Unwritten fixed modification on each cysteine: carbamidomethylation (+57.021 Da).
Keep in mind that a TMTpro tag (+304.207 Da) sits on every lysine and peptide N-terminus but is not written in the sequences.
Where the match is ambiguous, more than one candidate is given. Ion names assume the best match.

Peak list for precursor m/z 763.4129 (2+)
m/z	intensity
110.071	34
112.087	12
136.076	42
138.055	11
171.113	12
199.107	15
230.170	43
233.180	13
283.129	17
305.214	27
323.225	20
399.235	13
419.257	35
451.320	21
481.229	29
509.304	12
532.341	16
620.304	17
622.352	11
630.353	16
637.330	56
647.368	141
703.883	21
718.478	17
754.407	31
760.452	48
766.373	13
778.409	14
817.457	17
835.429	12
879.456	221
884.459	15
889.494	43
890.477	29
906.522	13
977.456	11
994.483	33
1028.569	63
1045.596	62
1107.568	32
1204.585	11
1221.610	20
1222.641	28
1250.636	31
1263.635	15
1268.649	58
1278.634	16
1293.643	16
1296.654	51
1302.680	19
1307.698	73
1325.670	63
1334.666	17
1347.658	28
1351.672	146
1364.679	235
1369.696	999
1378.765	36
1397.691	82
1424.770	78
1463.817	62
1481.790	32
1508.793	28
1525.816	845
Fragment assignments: 1525.816 (precursor) | 879.456 (y7) | 647.368 (b3) | 1028.569 (b6-17) | 1045.596 (b6) | 637.330 (y5) | 760.452 (b4) | 889.494 (b5) | 136.076 (Y immonium) | 419.257 (b1) | 994.483 (y8) | 1107.568 (y9) | 754.407 (precursor-18^2) | 481.229 (y4) | 305.214 (whole tag) | 703.883 (b9^2) | 620.304 (y5-17) | 283.129 (y2) | 532.341 (b2) | 399.235 (internal IER) | 766.373 (y6) | 112.087 (R-17 immonium) | 977.456 (y8-17) | 622.352 (b8^2)
Peptide: NLDIERPTYT (99%)
Modifications: only the fixed ones; Molecular formula: C61[13C]7H109N15[15N]2O22; Theoretical neutral mass: 1524.8109 Da; Matched intensity: 43%; Bond coverage: 8 of 9; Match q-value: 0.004; Precursor neutral mass: 1524.811 Da; Termini: one end was not made by the enzyme; Order not shown by the fragments: P7-T8

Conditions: The sample was taken from Rattus norvegicus. The digesting enzyme was trypsin. Spectra from Q Exactive HF.